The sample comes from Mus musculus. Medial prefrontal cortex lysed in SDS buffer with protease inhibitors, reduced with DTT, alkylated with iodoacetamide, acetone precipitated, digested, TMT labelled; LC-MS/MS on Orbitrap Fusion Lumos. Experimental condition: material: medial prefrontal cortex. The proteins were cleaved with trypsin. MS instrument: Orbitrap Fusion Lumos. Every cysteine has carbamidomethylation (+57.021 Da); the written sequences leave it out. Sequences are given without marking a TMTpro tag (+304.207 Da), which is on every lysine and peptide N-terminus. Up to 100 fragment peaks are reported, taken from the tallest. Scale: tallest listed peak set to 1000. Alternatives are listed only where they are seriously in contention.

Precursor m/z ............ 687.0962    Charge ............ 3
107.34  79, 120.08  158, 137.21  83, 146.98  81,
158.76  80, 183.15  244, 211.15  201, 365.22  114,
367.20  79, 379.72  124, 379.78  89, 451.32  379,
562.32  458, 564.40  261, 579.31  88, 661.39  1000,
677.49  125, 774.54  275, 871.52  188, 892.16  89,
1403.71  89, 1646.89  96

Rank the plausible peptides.
QEVPLATLEPLLK (99%)

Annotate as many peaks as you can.
183.15 -> int PL-CO, 211.15 -> int PL, 451.32 -> y1, 562.32 -> b2, 564.40 -> y2, 661.39 -> b3, 677.49 -> y3, 774.54 -> y4, 871.52 -> b5

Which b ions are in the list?
b2, b3 and b5.

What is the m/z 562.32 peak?
m/z 562.32 is b2: the first 2 residues (QE), charge 1+.

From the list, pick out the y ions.
y1, y2, y3 and y4.

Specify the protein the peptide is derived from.
Neuroserpin (Serpini1, O35684), residues 260 to 272.